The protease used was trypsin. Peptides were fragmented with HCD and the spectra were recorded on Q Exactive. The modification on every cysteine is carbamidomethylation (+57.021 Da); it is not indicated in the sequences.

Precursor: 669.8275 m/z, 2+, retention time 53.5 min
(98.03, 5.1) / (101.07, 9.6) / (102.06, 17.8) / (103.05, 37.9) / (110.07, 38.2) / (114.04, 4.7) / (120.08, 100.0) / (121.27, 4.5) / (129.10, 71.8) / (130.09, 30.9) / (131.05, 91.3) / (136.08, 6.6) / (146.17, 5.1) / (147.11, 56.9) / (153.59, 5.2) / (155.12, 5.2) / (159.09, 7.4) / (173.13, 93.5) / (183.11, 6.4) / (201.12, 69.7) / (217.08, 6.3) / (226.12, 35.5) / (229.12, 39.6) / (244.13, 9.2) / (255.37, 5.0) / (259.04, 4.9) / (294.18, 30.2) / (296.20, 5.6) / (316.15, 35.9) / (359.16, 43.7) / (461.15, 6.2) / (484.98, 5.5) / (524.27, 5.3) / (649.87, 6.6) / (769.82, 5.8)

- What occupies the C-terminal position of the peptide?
  K (lysine).

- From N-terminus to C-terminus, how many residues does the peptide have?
  Residues: 11.

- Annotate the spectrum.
  147.11: y1
294.18: y2
524.27: y4
131.05: b1
244.13: b2
359.16: b3
129.10: y1-H2O
130.09: y1-NH3
226.12: b2-H2O
103.05: a1
201.12: ID-CO internal
217.08: DT internal
229.12: ID internal
461.15: DDTE internal
102.06: E immonium
120.08: F immonium

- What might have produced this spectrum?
  [Carbamyl]-SIDLLDDTEFK, high